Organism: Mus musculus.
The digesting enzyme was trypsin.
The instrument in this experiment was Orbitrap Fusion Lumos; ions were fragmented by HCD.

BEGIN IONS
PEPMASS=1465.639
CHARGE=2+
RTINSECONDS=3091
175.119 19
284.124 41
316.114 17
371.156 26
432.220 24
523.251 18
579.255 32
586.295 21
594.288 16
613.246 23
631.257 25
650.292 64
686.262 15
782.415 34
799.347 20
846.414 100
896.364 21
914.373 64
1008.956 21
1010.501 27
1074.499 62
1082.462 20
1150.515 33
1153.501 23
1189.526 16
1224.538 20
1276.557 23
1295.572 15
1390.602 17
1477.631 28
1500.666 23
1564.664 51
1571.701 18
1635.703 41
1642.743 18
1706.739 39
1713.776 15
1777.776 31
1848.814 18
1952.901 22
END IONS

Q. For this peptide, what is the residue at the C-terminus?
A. Arginine, written R.

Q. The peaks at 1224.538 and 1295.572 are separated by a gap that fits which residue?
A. gap=71.034; residue=alanine (A); residue mass=71.037

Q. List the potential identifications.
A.
1) VEGEESPADPAAAAASSNSDGGNPVAM[Oxidation]QER: 0.99

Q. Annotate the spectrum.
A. {"175.119": "y1", "284.124": "int(PAD)", "316.114": "int(EGE)", "371.156": "int(SPAD)", "432.220": "y3", "523.251": "int(PADPAA)", "579.255": "y4", "586.295": "y5-CH4SO", "613.246": "b6-H2O", "631.257": "b6", "650.292": "y5", "782.415": "y7-CH4SO", "799.347": "b8", "846.414": "y7", "896.364": "b9-H2O", "914.373": "b9", "1008.956": "y21++", "1010.501": "y10-CH4SO", "1074.499": "y10", "1082.462": "b11", "1150.515": "y24++", "1153.501": "b12", "1189.526": "y11", "1224.538": "b13", "1276.557": "y12", "1295.572": "b14", "1390.602": "y13", "1477.631": "y14", "1500.666": "y15-CH4SO", "1564.664": "y15", "1571.701": "y16-CH4SO", "1635.703": "y16", "1642.743": "y17-CH4SO", "1706.739": "y17", "1713.776": "y18-CH4SO", "1777.776": "y18", "1848.814": "y19", "1952.901": "y21-CH4SO"}

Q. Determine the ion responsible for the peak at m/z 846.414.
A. That's y7 at m/z 846.414, in other words the last 7 residues (PVAMQER), charge 1+.

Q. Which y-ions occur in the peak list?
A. y1, y3, y4, y5, y7, y10, y11, y12, y13, y14, y15, y16, y17, y18, y19, y21 and y24.

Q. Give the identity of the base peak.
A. The m/z 846.414 peak is y7, meaning the last 7 residues (PVAMQER), charge 1+.

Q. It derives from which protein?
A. Protein phosphatase 1B (Ppm1b, Q99NF7), residues 423 to 452.